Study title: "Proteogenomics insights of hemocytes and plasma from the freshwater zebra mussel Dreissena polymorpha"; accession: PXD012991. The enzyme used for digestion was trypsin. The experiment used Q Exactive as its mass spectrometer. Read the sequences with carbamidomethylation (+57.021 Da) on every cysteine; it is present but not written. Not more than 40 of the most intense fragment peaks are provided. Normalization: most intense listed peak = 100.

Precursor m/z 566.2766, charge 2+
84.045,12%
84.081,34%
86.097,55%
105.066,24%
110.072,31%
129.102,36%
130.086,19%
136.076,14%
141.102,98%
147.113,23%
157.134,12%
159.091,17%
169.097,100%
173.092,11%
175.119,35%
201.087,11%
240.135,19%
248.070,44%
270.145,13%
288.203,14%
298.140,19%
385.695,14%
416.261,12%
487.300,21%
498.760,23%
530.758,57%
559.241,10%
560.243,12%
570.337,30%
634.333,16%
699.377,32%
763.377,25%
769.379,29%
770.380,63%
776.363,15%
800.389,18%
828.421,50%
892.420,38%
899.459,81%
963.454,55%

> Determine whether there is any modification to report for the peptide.
Yes, the peptide carries oxidation on M6.

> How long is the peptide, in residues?
10 residues.

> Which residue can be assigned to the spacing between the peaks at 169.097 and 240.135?
The match is alanine (A): gap 71.038, residue mass 71.037.

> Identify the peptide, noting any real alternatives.
- APAEEM[+15.9949]AQLR (confident, 99%)

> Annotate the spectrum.
ion	m/z
y1	175.119
y2	288.203
y3	416.261
y4	487.300
y5	634.333
y6	763.377
y7	892.420
y8	963.454
y9^2	530.758
b2	169.097
b3	240.135
y5-CH4SO	570.337
y6-CH4SO	699.377
y7-CH4SO	828.421
y8-CH4SO	899.459
y9-CH4SO^2	498.760
a2	141.102
internal-AE-CO	173.092
internal-AE	201.087
internal-PAE	298.140
immonium E-H2O	84.045
immonium L/I	86.097